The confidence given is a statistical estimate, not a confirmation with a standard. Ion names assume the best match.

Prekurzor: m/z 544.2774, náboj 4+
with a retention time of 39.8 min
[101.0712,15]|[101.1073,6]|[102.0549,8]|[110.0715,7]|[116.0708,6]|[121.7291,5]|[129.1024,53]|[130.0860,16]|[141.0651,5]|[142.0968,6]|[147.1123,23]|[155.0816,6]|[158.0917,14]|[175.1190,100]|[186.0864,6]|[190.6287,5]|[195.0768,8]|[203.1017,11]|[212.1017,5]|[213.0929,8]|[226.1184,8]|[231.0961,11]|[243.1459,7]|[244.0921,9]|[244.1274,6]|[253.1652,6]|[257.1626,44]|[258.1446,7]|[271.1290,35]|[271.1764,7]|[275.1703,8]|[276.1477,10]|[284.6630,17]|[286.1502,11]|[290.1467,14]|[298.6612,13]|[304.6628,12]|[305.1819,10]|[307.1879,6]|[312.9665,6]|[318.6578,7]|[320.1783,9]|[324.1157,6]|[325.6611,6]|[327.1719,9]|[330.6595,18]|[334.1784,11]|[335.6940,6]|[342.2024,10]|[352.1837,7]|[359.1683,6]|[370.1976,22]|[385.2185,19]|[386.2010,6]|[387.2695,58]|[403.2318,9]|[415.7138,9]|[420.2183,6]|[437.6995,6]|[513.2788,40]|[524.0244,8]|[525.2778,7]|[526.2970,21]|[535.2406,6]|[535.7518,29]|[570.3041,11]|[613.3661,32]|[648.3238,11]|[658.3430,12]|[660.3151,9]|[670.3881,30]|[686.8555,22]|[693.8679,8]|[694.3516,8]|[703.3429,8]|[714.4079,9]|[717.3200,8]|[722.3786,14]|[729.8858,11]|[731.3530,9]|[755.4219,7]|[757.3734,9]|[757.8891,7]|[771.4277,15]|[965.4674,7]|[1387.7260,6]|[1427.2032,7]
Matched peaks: imm(Q) (101.0712), imm(K) (101.1073), imm(E) (102.0549), y1-H2O (129.1024), y1-NH3 (130.0860), y1 (147.1123), int. AAT-H2O (226.1184), int. AAT (244.1274), b2-NH3 (253.1652), y2-H2O (257.1626), y2-NH3 (258.1446), y2 (275.1703), y5^2 (307.1879), b5^2 (330.6595), b3 (385.2185), y3-NH3 (386.2010), y3 (403.2318), b4 (513.2788), y5 (613.3661), b5 (660.3151), y11^2 (686.8555), y6 (714.4079), y12^2 (722.3786), b6 (731.3530), y13^2 (757.8891)
Shortlist: {"IRDQM(+15.99)AATEQDK(+57.02)TPLQQK": 0.50, "IRDQM(+15.99)AATE(+57.02)QDKTPLQQK": 0.10, "IRDQM(+15.99)AATEQD(+57.02)KTPLQQK": 0.10, "other": 0.30}
The peaks do not settle the modification site.
Observed mass: 2173.080 Da

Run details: The material is from Mus musculus. The sample was digested using trypsin.